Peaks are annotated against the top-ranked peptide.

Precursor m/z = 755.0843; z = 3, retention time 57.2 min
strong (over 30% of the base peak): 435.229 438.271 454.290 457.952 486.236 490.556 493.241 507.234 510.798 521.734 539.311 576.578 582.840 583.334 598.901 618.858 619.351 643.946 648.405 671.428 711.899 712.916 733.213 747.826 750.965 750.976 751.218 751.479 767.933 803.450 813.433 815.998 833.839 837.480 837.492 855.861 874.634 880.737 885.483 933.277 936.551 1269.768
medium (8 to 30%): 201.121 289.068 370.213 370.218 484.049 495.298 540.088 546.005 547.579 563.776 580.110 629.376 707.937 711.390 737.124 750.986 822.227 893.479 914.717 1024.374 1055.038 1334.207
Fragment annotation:
837.48  b7
936.55  b8
583.33  b11^2+
618.86  b12^2+
711.39  b14^2+
767.93  b15^2+
803.45  b16^2+
Ranked matches:
* [+42.0106]-SEPIRVLVTGAAGQIAYSLLY (confidence 90%)
Modified residues: acetylation on the N-terminus
Theoretical neutral mass: 2262.2260 Da
Precursor error: +2.2 ppm
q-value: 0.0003
Protein match: Malate dehydrogenase, cytoplasmic (Mdh1, P14152)
Measured neutral mass: 2262.231 Da
Order taken from the database: S1-L7, T9-A11, G13-Q14, Y17-Y21

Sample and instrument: The specimen is from Mus musculus. Sample details: material: muscle; extract: endogenous peptide extract. Data were acquired on peptides that had not been treated with a protease. Which instrument? timsTOF HT.